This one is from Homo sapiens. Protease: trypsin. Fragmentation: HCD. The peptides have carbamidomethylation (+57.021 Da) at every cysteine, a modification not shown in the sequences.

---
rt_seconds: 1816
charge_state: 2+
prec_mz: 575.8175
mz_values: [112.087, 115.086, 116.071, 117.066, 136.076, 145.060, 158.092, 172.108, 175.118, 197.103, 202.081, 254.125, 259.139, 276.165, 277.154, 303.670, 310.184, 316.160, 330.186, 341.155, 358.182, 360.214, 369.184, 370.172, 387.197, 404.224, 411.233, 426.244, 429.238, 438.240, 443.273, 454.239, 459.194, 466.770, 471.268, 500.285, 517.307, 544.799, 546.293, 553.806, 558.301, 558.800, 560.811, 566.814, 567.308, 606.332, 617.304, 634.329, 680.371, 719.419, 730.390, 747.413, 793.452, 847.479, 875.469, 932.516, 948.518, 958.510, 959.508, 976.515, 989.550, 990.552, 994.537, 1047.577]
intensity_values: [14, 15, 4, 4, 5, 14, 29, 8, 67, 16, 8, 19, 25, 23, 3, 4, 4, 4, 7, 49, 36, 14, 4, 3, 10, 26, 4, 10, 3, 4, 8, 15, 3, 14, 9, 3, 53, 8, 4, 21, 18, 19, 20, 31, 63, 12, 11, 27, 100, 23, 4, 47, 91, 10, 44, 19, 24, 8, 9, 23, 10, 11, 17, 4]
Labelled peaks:
112.09,R-NH3 immonium
117.07,a2
136.08,Y immonium
145.06,b2
158.09,y1-NH3
175.12,y1
202.08,b3
259.14,y2-NH3
276.17,y2
277.15,int. LY
330.19,a4
341.16,b4-NH3
358.18,b4
387.20,y3-NH3
404.22,y3
429.24,b8-H2O^2
438.24,b8^2
443.27,a5
454.24,b5-NH3
466.77,y7-NH3^2
471.27,b5
500.29,y4-NH3
517.31,y4
566.81,precursor-H2O^2
567.31,precursor-NH3^2
606.33,a6
617.30,b6-NH3
634.33,b6
680.37,y5
719.42,a7
730.39,b7-NH3
747.41,b7
793.45,y6
847.48,a8
875.47,b8
948.52,a9
958.51,b9-H2O
959.51,b9-H2O 13C
976.52,b9
989.55,y8-NH3
990.55,y8-NH3 13C
Proposed peptide: SGGRLYLQTR
Est. probability: 0.99
Formula: C49H83N17O15
Calculated mass: 1149.6255 Da
Precursor error: -4.3 ppm
Share of listed intensity explained: 80%
From protein: DNA replication licensing factor MCM7 (MCM7, P33993)
Protein positions: 216-225
Organism: Homo sapiens
Precursor neutral mass: 1149.620 Da